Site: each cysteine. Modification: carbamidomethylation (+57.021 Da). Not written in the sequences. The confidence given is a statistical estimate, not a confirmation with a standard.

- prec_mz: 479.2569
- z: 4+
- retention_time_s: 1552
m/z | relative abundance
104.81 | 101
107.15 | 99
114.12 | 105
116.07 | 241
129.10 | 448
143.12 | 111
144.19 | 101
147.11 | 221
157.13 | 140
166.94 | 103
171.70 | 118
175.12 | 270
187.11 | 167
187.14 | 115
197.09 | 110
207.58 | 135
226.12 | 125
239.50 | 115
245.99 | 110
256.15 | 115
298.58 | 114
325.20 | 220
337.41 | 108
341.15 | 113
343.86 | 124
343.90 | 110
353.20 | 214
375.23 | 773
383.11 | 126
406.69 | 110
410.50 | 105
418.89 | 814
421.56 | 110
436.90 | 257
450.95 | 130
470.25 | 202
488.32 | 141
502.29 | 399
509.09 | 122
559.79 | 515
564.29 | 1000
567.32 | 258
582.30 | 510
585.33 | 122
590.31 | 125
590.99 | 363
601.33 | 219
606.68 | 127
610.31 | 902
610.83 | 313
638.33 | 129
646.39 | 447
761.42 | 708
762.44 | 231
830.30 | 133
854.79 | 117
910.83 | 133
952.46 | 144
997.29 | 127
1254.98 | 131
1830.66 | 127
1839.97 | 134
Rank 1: [Acetyl]-TARPNITDNKDGTITVR
Confidence: 0.99
Alternatives: none found
Modified residues: acetylation on the N-terminus | Elemental formula: C79H136N26O29 | Monoisotopic mass: 1912.9967 Da | Share of listed intensity explained: 50% | Protein match: Filamin-C (FLNC, Q14315) | Protein's organism: Homo sapiens | Measured neutral mass: 1912.998 Da
Fragment matches:
| m/z | ion |
|---|---|
| 175.12 | y1 |
| 375.23 | y3 |
| 488.32 | y4 |
| 646.39 | y6 |
| 761.42 | y7 |
| 502.29 | y9^2 |
| 559.79 | y10^2 |
| 610.31 | y11^2 |
| 567.32 | y15^3 |
| 590.99 | y16^3 |
| 582.30 | b5 |
| 197.09 | b2-H2O |
| 353.20 | b3-H2O |
| 226.12 | b4-NH3^2 |
| 564.29 | b5-H2O |
| 116.07 | a1 |
| 187.11 | a2 |

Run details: organism=Homo sapiens. The digestion used trypsin. Fragmentation by HCD.